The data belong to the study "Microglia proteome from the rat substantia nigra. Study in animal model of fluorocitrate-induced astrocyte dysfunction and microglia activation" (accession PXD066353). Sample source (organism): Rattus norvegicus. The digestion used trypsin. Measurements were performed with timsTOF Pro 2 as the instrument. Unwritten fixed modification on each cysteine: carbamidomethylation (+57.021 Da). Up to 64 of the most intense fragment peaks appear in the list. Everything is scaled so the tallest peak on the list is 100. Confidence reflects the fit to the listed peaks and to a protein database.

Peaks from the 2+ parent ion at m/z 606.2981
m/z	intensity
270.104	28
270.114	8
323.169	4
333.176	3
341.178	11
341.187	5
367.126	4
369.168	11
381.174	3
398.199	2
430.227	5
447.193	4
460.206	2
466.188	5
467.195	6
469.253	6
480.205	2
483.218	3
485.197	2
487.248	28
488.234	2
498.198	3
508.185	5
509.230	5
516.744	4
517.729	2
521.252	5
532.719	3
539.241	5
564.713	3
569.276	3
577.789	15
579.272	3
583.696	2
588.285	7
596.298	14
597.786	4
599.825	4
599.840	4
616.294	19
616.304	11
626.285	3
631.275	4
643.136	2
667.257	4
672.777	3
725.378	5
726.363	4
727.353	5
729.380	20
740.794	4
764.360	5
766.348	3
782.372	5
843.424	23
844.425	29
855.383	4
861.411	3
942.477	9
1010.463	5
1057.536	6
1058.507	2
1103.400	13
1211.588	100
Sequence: GPDVDLQGPEGK (high)
Mods: none
Precursor error: -1.1 ppm
Share of listed intensity explained: 46%
Backbone bonds with an ion: 7 of 11
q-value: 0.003
Taxon: Rattus norvegicus
Explained peaks: 270.104 (b3); 333.176 (y3); 430.227 (y4); 466.188 (b5-H2O); 487.248 (y5); 569.276 (y11-NH3++); 577.789 (y11++); 579.272 (b6-H2O); 597.786 (precursor-NH3++); 764.360 (b8-H2O); 782.372 (b8); 843.424 (y8); 861.411 (b9-H2O); 942.477 (y9); 1057.536 (y10); 1211.588 (precursor)